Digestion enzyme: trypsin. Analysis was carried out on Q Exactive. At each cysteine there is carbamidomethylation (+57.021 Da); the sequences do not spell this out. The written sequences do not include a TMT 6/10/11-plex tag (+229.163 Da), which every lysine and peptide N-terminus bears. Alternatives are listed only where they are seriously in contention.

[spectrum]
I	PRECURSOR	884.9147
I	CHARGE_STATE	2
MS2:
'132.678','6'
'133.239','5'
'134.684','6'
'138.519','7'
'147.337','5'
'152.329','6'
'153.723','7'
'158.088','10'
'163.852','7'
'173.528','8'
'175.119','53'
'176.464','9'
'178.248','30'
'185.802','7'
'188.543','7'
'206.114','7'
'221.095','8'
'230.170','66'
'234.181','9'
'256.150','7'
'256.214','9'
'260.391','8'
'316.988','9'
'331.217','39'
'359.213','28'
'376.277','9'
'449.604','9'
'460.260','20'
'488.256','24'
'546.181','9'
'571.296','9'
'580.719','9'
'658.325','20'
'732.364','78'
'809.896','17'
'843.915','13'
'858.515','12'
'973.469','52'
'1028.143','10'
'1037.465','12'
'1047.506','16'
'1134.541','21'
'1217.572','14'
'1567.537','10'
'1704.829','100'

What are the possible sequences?
1) EEM(ox)SLSDLNSQDR	secure

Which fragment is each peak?
732.364 y6 | 230.170 cleaved tag | 175.119 y1 | 973.469 b7-CH4SO | 331.217 a1 | 359.213 b1 | 488.256 b2 | 1134.541 y10 | 460.260 a2 | 658.325 b4-CH4SO | 1047.506 y9 | 1217.572 y11-CH4SO | 1037.465 b7 | 571.296 b3-CH4SO

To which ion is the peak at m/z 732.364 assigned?
Ion y6 is the peak at m/z 732.364: the last 6 residues (LNSQDR), charge 1+.

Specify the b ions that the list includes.
b1, b2 and b7.

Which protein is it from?
Starch-binding domain-containing protein 1 (STBD1, O95210), residues 185 to 197.

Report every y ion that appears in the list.
y1, y6, y9 and y10.